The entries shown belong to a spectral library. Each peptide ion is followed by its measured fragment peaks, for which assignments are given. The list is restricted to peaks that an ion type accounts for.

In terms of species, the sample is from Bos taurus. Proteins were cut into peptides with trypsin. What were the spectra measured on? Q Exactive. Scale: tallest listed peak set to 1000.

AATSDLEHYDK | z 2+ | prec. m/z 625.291
peak 110.072 I=611 = H immonium
peak 115.087 I=650 = a2
peak 129.103 I=1000 = y1-H2O
peak 130.087 I=136 = y1-NH3
peak 136.076 I=473 = Y immonium
peak 143.082 I=763 = b2
peak 147.113 I=472 = y1
peak 226.120 I=124 = b3-H2O
peak 244.130 I=370 = b3
peak 425.204 I=137 = y3
peak 562.265 I=154 = y4
peak 673.295 I=100 = y5-H2O
peak 691.305 I=160 = y5
peak 804.392 I=382 = y6
peak 919.418 I=212 = y7
peak 1006.451 I=727 = y8
peak 1107.497 I=466 = y9
Confidence in the match: 99%

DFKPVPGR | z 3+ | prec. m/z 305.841
peak 120.082 I=213 = F immonium
peak 127.087 I=46 = PG-CO internal
peak 155.082 I=54 = PG internal
peak 158.093 I=79 = y1-NH3
peak 165.101 I=101 = y3++
peak 169.134 I=153 = PV-CO internal
peak 175.120 I=368 = y1
peak 197.129 I=26 = PV internal
peak 215.115 I=60 = y2-NH3
peak 226.156 I=36 = KP internal
peak 232.141 I=266 = y2
peak 235.109 I=407 = a2
peak 263.104 I=27 = b2
peak 312.168 I=98 = y3-NH3
peak 329.194 I=1000 = y3
peak 373.188 I=37 = b3-H2O
peak 391.199 I=31 = b3
peak 470.242 I=30 = b4-H2O
peak 488.252 I=95 = b4
peak 525.317 I=66 = y5
peak 587.321 I=33 = b5
Confidence in the match: 99%

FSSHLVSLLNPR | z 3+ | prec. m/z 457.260
peak 110.072 I=121 = H immonium
peak 120.082 I=1000 = F immonium
peak 173.129 I=117 = SL-CO internal
peak 175.120 I=191 = y1
peak 185.166 I=165 = LV-CO internal
peak 201.124 I=74 = SL internal
peak 207.114 I=98 = a2
peak 213.161 I=55 = LV internal
peak 225.099 I=55 = SH internal
peak 235.109 I=46 = b2
peak 251.151 I=25 = HL internal
peak 255.146 I=112 = y2-NH3
peak 272.173 I=238 = y2
peak 294.121 I=46 = SSH-H2O internal
peak 312.131 I=100 = SSH internal
peak 338.183 I=71 = SHL internal
peak 369.190 I=95 = y3-NH3
peak 386.216 I=334 = y3
peak 425.216 I=78 = SSHL internal
peak 431.206 I=64 = a4
peak 459.200 I=104 = b4
peak 499.301 I=379 = y4
peak 544.290 I=66 = a5
peak 572.283 I=115 = b5
peak 612.384 I=104 = y5
peak 671.355 I=61 = b6
peak 699.417 I=338 = y6
peak 740.375 I=100 = b7-H2O
peak 758.386 I=111 = b7
peak 798.486 I=181 = y7
peak 853.459 I=52 = b8-H2O
peak 871.469 I=46 = b8
peak 911.571 I=92 = y8
Confidence in the match: 99%